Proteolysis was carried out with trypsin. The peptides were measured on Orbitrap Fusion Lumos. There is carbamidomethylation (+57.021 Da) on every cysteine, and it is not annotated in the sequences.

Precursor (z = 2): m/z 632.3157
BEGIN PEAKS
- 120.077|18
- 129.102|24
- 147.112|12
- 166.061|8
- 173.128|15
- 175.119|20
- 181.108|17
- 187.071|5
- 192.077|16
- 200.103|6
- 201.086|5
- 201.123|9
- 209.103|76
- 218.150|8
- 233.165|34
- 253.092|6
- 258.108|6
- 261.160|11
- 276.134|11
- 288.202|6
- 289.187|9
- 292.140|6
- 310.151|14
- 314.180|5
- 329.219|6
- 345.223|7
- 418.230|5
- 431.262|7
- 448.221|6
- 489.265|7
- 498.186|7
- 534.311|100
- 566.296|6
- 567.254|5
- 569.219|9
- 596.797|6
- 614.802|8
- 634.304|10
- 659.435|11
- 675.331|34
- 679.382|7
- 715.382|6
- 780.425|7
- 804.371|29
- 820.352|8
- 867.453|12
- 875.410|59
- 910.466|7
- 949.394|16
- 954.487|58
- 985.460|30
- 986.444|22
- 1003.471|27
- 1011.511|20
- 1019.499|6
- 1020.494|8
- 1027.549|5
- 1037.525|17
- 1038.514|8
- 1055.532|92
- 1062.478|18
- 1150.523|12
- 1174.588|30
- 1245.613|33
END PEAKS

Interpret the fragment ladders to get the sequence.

The precursor at m/z 632.3157, charge 2+, has a neutral mass of 1262.617 Da.

y ladder from the C-terminus, baseline water + proton = 19.018:
y1 147.112: +128.094 = K
y2 218.150: +71.038 = A
y3 289.187: +71.037 = A
y4 418.230: +129.043 = E
y5 489.265: +71.035 = A
y? 675.331: +186.066 = a gap that may be W, or A + D, or E + G (this step gives no order)
y? 804.371: +129.040 = E
y? 875.410: +71.039 = A
y? 1003.471: +128.061 = Q
y? 1150.523: +147.052 = F
Last y -> MH+ (whole peptide): 113.10 = L/I

Reading, N- to C-terminus: LFQAE(186.066 Da)AEAAK (unresolved stretches are given as masses). L stands for leucine or isoleucine, which have the same mass.

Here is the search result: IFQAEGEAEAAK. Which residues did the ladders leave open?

- GE: calculated 186.064, observed 186.066
Whole peptide: calculated 1262.614 Da, measured 1262.617.

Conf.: 99%
Peak assignments:
y9: 875.410
y7: 675.331
a2: 233.165
y10-H2O: 985.460
y8: 804.371
y10: 1003.471
y1-H2O: 129.102
y10-NH3: 986.444
y1: 147.112
y11: 1150.523
b2: 261.160
y2-NH3: 201.123
y3: 289.187
y2: 218.150
y5: 489.265
internal AEG: 258.108
y11-NH3^2: 567.254
y4: 418.230